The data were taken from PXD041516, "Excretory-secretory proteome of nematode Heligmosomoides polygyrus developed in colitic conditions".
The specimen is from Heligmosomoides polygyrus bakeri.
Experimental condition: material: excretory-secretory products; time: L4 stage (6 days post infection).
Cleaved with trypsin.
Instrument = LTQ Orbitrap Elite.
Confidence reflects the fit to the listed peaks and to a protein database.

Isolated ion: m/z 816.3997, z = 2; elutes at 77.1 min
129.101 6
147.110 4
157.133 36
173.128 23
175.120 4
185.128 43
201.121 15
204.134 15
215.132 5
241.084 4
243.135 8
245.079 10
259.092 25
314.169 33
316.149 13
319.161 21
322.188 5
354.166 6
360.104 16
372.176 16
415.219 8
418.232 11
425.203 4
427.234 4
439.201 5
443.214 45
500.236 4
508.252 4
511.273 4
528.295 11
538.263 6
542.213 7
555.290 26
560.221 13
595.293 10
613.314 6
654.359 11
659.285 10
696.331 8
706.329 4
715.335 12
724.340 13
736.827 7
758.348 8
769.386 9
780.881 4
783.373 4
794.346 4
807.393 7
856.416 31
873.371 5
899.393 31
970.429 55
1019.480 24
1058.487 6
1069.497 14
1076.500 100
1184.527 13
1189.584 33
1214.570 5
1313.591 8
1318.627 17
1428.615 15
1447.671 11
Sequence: ALEELGYSDVHVDGK
How sure: 99%
Mods: none | Chemical formula: C71H110N18O26 | Explained intensity: 65% | Bonds covered: 14 of 14 | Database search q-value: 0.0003 | Neutral mass: 1630.785 Da | Order taken from the database: none
Fragment ions: 129.101 [y1-18], 147.110 [y1], 157.133 [a2], 185.128 [b2], 204.134 [y2], 241.084 [EE-18 internal], 243.135 [LE internal], 259.092 [EE internal], 314.169 [b3], 319.161 [y3], 354.166 [LEE-18 internal], 372.176 [LEE internal], 415.219 [a4], 418.232 [y4], 425.203 [b4-18], 443.214 [b4], 538.263 [y5-17], 555.290 [y5], 595.293 [y11(2+)], 613.314 [b6], 654.359 [y6], 715.335 [y13-18(2+)], 724.340 [y13(2+)], 769.386 [y7], 780.881 [y14(2+)], 807.393 [precursor-18(2+)], 856.416 [y8], 1019.480 [y9], 1058.487 [y10-18], 1076.500 [y10], 1189.584 [y11], 1214.570 [b11], 1318.627 [y12], 1447.671 [y13]